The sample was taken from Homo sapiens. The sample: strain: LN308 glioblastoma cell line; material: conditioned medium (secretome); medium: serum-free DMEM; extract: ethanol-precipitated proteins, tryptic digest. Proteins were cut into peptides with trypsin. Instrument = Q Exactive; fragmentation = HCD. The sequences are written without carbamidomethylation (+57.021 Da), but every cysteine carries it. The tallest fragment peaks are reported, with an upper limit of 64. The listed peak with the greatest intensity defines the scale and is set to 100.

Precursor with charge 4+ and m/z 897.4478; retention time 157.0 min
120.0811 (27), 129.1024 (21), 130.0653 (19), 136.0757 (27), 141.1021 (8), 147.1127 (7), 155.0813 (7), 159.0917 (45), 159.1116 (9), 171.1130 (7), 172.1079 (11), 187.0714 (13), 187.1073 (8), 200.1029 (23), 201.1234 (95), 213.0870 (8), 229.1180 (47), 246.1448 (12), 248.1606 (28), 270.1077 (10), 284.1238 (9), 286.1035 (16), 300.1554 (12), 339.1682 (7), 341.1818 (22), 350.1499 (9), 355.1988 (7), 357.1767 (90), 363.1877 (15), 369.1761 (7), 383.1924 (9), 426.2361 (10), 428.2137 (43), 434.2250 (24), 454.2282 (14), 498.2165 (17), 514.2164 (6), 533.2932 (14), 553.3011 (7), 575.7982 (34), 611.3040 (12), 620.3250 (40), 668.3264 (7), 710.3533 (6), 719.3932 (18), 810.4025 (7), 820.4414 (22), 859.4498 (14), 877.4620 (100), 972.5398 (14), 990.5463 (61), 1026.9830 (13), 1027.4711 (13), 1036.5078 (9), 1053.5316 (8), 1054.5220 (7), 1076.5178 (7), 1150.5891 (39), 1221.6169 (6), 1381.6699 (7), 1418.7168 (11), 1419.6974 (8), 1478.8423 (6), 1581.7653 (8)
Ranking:
1) DIQAPDGLAVDWIHSNIYWTDSVLGTVSVADTK	good
Modified residues: none
Elemental formula: C161H244N40O53
Monoisotopic mass: 3585.7627 Da
Precursor mass error: -0.2 ppm
Share of listed intensity explained: 70%
Bonds covered: 14 of 32
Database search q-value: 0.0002
Protein match: Low-density lipoprotein receptor (LDLR, P01130)
Species: Homo sapiens
Measured neutral mass: 3585.762 Da
Residues whose order the peaks leave open: D1-I2, P5-L8, A9-V23
Interpreted peaks:
y1	147.1127
y2	248.1606
y3	363.1877
y4	434.2250
y5	533.2932
y6	620.3250
y7	719.3932
y8	820.4414
y9	877.4620
y10	990.5463
b2	229.1180
b3	357.1767
b4	428.2137
b8	810.4025
y1-H2O	129.1024
y9-H2O	859.4498
y10-H2O	972.5398
b3-H2O	339.1682
a2	201.1234
SV-CO internal	159.1116
GL internal	171.1130
QA-CO internal	172.1079
AD internal	187.0714
SV internal	187.1073
QA internal	200.1029
PD internal	213.0870
PDG internal	270.1077
APD internal	284.1238
YW internal	350.1499
PDGL internal	383.1924
PDGLA internal	454.2282
PDGLAV internal	553.3011
imm(Y)	136.0757
imm(W)	159.0917